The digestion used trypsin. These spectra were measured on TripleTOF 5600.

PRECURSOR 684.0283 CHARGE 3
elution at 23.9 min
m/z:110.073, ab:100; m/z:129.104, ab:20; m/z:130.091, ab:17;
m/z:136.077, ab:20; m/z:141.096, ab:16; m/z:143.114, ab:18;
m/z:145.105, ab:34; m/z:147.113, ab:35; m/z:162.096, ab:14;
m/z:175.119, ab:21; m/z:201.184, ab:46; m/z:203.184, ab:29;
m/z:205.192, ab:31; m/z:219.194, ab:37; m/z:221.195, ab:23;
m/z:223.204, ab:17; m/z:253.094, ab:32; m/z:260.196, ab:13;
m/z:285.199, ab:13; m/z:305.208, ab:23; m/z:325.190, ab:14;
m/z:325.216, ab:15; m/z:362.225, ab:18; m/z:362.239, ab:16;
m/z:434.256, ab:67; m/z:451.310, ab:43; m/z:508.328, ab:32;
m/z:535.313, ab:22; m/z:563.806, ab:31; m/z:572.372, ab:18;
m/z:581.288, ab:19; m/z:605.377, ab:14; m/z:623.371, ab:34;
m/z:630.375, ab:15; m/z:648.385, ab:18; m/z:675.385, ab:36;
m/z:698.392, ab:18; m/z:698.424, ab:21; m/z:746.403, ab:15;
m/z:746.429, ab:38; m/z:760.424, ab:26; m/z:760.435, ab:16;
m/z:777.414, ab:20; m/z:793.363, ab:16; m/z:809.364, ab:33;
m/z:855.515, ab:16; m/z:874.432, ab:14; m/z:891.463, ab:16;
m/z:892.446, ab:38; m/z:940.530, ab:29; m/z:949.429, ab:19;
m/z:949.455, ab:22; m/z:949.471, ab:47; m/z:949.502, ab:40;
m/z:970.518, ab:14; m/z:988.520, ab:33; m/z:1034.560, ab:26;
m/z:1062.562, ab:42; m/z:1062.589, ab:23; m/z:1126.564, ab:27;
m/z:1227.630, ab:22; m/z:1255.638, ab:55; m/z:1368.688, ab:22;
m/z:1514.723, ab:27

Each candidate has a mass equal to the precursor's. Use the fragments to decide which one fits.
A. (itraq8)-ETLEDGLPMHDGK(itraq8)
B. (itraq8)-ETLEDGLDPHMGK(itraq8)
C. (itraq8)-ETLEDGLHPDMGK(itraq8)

Choice A, (itraq8)-ETLEDGLPMHDGK(itraq8). Matches (b and y ions) = 12 for A, 9 for B and 9 for C.

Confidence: 0.99
Assigned peaks:
110.073	immonium H
434.256	b1
1255.638	y9-H2O
949.471	b6
451.310	y1
1062.562	b7
892.446	b5
623.371	y3
988.520	y6
760.424	y4
1034.560	a7
535.313	b2
777.414	b4
648.385	b3
891.463	y5
630.375	b3-H2O
874.432	b5-H2O
970.518	y6-H2O